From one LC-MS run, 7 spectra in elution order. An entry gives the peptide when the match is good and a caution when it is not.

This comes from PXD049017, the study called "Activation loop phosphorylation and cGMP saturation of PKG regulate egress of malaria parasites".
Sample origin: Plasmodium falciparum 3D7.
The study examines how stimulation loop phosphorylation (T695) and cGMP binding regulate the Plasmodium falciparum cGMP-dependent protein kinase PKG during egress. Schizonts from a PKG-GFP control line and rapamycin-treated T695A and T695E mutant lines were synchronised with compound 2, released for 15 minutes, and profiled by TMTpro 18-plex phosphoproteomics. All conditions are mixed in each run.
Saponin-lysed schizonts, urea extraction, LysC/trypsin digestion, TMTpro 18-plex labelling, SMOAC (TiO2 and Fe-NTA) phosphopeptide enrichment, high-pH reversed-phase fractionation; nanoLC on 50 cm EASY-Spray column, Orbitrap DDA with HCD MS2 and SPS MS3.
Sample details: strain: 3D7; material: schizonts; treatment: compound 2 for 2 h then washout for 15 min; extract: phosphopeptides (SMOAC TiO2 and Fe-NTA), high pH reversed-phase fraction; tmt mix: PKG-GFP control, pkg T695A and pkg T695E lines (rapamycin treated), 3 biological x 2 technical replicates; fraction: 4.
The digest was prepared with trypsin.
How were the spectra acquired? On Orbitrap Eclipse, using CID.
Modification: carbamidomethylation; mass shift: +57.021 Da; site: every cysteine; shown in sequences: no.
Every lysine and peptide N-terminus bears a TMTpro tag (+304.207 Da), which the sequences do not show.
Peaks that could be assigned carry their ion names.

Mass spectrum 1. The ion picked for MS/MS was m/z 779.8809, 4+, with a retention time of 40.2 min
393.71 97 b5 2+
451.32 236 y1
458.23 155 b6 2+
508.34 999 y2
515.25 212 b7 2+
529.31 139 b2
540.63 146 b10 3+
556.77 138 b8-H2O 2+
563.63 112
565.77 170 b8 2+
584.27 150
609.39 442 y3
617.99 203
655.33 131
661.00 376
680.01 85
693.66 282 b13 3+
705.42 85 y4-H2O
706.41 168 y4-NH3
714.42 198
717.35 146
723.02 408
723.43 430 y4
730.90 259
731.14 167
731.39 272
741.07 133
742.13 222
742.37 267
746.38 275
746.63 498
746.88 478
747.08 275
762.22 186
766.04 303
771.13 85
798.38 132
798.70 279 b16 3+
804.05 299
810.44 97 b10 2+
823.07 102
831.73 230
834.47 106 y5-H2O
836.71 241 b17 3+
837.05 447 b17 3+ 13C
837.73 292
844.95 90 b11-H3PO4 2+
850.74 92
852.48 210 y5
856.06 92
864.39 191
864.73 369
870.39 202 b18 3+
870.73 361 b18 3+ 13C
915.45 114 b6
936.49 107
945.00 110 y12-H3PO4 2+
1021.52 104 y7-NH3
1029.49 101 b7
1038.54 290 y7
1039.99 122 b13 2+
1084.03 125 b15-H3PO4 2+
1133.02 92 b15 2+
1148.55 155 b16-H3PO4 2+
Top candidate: SHAGEENTGKS(ph)YEGEENTGK 0.95
Theoretical neutral mass: 3115.4917 Da; Measured neutral mass: 3115.494 Da

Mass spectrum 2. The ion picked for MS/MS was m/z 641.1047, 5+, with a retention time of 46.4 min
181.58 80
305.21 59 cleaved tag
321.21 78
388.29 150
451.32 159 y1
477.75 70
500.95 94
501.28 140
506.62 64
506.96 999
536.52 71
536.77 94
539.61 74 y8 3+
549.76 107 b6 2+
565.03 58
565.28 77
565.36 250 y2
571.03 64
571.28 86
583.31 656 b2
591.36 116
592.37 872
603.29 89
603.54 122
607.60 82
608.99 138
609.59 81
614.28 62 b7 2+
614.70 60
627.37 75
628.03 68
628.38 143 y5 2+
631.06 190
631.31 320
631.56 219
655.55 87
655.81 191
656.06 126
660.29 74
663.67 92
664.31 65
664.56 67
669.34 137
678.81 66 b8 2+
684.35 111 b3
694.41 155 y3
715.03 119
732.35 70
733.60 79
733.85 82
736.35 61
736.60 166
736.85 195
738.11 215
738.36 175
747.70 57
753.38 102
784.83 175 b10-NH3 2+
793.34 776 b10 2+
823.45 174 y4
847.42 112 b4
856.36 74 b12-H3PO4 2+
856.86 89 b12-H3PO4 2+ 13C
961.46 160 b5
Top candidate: YDTYNHEENDGS(ph)HKEENK 0.99
Theoretical neutral mass: 3200.4870 Da; Measured neutral mass: 3200.487 Da

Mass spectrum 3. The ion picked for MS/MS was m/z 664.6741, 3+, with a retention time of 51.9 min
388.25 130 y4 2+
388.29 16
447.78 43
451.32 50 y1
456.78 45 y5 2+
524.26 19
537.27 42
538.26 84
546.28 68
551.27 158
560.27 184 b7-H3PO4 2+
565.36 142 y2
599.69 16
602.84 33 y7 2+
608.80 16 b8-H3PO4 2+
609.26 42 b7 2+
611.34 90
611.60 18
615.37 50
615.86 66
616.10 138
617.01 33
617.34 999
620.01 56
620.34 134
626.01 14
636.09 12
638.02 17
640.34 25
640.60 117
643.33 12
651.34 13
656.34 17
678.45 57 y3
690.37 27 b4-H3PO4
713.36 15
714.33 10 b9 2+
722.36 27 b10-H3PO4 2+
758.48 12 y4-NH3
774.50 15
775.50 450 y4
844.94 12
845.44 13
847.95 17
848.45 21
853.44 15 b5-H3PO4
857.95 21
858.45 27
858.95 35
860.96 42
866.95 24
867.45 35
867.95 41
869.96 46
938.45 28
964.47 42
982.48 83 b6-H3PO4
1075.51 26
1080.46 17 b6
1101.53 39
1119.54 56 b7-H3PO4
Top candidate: T(ph)NTSYEHPLNK 0.45 or TNTS(ph)YEHPLNK 0.35 or TNT(ph)SYEHPLNK 0.15
Measured neutral mass: 1991.000 Da

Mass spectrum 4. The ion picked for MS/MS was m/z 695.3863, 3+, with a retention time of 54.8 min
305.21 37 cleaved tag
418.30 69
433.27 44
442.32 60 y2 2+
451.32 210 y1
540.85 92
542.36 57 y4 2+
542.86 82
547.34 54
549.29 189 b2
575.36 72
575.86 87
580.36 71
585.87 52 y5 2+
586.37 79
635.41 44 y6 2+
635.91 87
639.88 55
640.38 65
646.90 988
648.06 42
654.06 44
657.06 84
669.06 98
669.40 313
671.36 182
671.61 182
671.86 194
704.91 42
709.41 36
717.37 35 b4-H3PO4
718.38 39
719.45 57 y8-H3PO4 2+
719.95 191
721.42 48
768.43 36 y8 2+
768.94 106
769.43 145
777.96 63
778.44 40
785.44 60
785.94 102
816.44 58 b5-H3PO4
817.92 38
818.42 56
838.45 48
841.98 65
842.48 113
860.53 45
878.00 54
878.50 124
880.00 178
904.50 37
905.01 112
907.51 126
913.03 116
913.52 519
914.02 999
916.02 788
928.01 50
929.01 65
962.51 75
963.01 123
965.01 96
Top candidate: EDVS(ph)VSAEKK 0.90
Theoretical neutral mass: 2083.1384 Da; Measured neutral mass: 2083.137 Da

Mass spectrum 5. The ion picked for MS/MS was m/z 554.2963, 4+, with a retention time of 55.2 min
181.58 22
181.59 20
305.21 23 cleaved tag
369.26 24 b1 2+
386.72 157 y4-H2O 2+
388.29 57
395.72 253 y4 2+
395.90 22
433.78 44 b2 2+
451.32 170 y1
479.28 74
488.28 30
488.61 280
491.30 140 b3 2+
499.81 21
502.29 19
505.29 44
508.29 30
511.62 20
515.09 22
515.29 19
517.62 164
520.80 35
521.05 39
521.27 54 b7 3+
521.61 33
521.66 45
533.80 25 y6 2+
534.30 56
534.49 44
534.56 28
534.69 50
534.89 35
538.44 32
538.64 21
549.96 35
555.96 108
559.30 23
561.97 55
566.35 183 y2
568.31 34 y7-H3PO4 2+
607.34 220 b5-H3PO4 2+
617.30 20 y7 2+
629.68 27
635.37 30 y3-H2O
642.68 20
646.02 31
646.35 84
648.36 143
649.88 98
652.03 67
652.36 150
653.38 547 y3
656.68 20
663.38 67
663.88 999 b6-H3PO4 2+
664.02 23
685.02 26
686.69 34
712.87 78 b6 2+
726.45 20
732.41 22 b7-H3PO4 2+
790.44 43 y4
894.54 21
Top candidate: KEDS(ph)YIHSDK 0.99
Theoretical neutral mass: 2213.1551 Da; Measured neutral mass: 2213.156 Da

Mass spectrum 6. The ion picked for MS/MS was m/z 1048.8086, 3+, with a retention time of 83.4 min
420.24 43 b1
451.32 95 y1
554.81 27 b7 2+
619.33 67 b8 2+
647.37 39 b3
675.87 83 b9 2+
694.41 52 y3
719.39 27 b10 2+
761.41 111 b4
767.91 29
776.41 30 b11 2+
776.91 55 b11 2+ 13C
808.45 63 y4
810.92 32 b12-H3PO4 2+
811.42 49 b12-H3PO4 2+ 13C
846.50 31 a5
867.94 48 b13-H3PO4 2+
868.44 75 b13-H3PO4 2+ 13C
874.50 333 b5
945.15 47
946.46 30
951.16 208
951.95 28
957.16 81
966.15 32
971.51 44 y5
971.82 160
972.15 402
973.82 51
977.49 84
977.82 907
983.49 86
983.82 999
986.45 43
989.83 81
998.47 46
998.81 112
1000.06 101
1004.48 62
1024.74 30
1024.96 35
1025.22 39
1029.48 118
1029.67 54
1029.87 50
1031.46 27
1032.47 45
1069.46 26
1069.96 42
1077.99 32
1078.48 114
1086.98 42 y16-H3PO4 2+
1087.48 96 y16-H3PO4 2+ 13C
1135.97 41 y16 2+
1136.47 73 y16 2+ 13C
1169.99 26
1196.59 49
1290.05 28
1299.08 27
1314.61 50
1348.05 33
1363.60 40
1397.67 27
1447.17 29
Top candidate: DNINIPHEISNS(ph)NSSS(ph)YNNEK 0.50 or DNINIPHEISNS(ph)NSS(ph)SYNNEK 0.25 or DNINIPHEISNS(ph)NS(ph)SSYNNEK 0.15
Measured neutral mass: 3143.404 Da

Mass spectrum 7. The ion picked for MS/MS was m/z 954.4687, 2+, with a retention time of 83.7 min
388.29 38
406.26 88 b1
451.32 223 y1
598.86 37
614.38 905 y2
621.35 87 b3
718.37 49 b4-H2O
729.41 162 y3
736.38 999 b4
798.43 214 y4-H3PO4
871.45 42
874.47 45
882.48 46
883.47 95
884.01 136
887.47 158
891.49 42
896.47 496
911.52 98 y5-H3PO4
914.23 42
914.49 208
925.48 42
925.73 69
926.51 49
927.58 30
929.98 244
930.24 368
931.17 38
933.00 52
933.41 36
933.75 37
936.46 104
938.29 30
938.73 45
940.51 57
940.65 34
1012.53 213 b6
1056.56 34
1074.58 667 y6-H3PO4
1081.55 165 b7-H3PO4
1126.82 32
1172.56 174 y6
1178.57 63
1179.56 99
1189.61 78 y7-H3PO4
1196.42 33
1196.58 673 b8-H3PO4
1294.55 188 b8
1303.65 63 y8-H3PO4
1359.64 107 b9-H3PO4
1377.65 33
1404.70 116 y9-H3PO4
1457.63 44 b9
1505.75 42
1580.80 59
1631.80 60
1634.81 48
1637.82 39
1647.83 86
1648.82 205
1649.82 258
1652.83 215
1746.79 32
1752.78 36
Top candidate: TTNDYLS(ph)DYK 0.99
Theoretical neutral mass: 1906.9211 Da; Measured neutral mass: 1906.923 Da